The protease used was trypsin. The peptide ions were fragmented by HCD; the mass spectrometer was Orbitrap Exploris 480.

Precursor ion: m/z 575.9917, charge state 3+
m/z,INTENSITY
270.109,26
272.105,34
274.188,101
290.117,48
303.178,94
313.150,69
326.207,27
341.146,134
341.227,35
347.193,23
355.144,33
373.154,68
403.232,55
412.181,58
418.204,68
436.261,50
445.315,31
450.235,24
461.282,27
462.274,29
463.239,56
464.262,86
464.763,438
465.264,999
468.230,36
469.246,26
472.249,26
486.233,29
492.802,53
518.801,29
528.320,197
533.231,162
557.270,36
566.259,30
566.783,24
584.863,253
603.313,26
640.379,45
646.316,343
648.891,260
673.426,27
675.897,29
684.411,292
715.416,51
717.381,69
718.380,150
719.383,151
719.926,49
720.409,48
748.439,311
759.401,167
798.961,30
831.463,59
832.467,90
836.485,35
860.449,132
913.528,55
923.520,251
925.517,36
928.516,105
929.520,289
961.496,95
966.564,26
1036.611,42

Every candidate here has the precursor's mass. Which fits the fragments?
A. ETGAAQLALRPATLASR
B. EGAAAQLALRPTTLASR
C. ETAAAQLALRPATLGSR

A, which is ETGAAQLALRPATLASR. Series b and y, matched ions: 10 for A, 1 for B and 2 for C.

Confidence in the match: firm
Peak identities: b3-H2O (270.109) | b4-H2O (341.146) | b5-H2O (412.181) | y8 2+ (436.261) | y9 2+ (492.802) | y10 2+ (528.320) | y11 2+ (584.863) | y12-NH3 2+ (640.379) | y12 2+ (648.891) | y13-NH3 2+ (675.897) | y13 2+ (684.411) | y7 (715.416) | y14 2+ (719.926) | y15 2+ (748.439) | y16 2+ (798.961)